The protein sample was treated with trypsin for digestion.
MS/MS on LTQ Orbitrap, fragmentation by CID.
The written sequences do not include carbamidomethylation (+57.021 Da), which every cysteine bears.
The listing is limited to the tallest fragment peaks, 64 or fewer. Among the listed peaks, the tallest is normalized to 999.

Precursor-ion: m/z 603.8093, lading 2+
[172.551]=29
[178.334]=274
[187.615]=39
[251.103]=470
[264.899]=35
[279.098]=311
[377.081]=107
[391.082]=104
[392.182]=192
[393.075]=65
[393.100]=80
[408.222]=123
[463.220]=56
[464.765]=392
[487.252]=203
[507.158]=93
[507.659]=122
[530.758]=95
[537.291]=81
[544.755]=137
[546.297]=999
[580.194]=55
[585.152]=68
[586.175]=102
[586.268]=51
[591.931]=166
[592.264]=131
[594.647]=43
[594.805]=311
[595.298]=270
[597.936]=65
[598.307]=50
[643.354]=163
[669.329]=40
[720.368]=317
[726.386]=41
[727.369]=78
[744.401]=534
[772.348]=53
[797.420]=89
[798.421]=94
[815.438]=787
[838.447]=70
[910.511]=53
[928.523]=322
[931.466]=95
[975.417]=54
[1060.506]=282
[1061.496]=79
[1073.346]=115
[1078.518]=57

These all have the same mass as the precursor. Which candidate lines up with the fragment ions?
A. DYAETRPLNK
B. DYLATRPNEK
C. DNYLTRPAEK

B, sequence DYLATRPNEK. For the b and y ions, the match counts are 6 for A, 15 for B and 4 for C.

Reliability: 99%
Peak identities: 487.252 y4, 643.354 y5, 744.401 y6, 815.438 y7, 408.222 y7²⁺, 928.523 y8, 464.765 y8²⁺, 546.297 y9²⁺, 279.098 b2, 392.182 b3, 463.220 b4, 720.368 b6, 931.466 b8, 1060.506 b9, 530.758 b9²⁺, 726.386 y6-H2O, 727.369 y6-NH3, 797.420 y7-H2O, 910.511 y8-H2O, 537.291 y9-H2O²⁺, 251.103 a2, 594.805 parent-H2O²⁺, 595.298 parent-NH3²⁺